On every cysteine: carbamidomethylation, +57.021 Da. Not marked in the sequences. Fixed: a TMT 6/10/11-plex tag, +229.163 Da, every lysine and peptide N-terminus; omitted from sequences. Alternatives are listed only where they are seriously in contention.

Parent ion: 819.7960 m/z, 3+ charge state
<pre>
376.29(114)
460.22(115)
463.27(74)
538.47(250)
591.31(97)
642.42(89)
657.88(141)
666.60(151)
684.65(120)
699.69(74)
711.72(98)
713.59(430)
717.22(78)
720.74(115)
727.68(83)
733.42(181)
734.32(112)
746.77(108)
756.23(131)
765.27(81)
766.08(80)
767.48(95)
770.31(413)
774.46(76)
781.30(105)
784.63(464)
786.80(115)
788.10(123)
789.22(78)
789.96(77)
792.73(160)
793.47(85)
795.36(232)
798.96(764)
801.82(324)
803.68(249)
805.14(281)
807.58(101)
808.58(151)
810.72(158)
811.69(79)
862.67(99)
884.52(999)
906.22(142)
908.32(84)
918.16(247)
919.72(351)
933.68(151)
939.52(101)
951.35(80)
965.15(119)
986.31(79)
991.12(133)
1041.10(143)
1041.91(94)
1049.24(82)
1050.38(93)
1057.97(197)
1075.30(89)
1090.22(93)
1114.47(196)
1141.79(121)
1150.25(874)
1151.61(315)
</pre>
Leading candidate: LGGGQYGEVYEGVWKK (near certain)
Mods: only the fixed ones
Monoisotopic mass: 2456.3672 Da
Measured neutral mass: 2456.366 Da
Residues the ladder does not order: G2-Q5, Y6-E11, G12-V13
Fragment annotation: 376.29 -> y_1 +K; 733.42 -> y_2 +K; 919.72 -> y_3 +W; 538.47 -> y_5++ +GV; 908.32 -> y_11++; 1057.97 -> y_15++; 642.42 -> b_5; 770.31 -> b_13++; 734.32 -> y_2 isotope

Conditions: The analysed material came from Homo sapiens. Sample conditions: run type: fraction series; material: hiPSC-derived pancreatic endocrine cells and adult pancreatic islets (mixed in TMT pool); extract: basic pH reversed-phase peptide fraction. The protease used was trypsin. The instrument in this experiment was Orbitrap Fusion; ions were fragmented by CID. Fragment masses are of low resolution, good to about 0.5 m/z.